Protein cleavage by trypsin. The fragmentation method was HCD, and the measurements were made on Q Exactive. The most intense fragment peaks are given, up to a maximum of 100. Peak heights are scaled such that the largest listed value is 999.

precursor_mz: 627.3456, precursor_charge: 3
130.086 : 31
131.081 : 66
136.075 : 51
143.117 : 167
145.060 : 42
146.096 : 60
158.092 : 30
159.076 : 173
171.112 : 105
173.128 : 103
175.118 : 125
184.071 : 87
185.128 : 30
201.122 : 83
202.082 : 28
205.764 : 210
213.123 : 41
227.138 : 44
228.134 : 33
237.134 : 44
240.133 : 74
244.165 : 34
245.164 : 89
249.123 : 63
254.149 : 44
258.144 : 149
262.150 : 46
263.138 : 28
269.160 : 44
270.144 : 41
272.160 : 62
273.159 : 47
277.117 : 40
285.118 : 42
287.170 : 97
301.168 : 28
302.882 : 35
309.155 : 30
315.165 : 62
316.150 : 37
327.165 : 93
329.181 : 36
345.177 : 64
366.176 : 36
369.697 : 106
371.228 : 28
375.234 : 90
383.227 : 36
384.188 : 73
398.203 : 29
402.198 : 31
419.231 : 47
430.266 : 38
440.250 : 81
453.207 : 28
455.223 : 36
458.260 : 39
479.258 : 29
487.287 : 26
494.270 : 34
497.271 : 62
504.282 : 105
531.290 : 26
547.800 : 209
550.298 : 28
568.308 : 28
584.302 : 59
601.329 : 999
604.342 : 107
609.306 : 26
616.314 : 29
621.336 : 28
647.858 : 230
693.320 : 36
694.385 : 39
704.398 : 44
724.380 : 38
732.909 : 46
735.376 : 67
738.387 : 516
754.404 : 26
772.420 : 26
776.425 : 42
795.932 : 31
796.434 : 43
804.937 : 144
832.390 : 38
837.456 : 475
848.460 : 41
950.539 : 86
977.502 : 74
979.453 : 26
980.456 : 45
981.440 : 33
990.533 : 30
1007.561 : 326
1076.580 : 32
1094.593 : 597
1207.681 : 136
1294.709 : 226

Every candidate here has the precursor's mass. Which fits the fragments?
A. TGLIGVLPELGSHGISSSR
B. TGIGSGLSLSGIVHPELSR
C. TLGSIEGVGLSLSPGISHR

B. Matched b and y ions stand at 5 for A, 25 for B and 4 for C.

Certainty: very strong, 99%
Matched peaks: a2+ at 131.081, internal GI-CO at 143.117, internal GS at 145.060, y1-NH3+ at 158.092, b2+ at 159.076, internal GI at 171.112, internal LS-CO at 173.128, y1+ at 175.118, internal GSG-H2O at 184.071, internal LS at 201.122, internal GSG at 202.082, internal GIG at 228.134, internal VH at 237.134, internal IGS-H2O at 240.133, a3+ at 244.165, b3-H2O+ at 254.149, internal IGS at 258.144, y2+ at 262.150, b3+ at 272.160, y5++ at 301.168, internal GIGS at 315.165, b4+ at 329.181, internal SGLS at 345.177, y6++ at 369.697, internal GLSL at 371.228, y3+ at 375.234, b5-H2O+ at 398.203, y7++ at 419.231, b6-H2O+ at 455.223, y4+ at 504.282, y10++ at 547.800, b7-H2O+ at 568.308, y5-NH3+ at 584.302, y5+ at 601.329, y11++ at 604.342, precursor-H2O+++ at 621.336, y12++ at 647.858, y13++ at 704.398, y14++ at 732.909, y6+ at 738.387, y15++ at 776.425, y16-H2O++ at 795.932, y16-H2O++ M+1 at 796.434, y16++ at 804.937, y7+ at 837.456, y8+ at 950.539, y9-NH3+ at 990.533, y9+ at 1007.561, y10-H2O+ at 1076.580, y10+ at 1094.593, y11+ at 1207.681, y12+ at 1294.709
Apparently also in the isolation window: FEELNADLFR (2+, m/z 627.31): b2+ at 277.117, y4+ at 550.298, y6+ at 735.376, y7+ at 848.460, y8+ at 977.502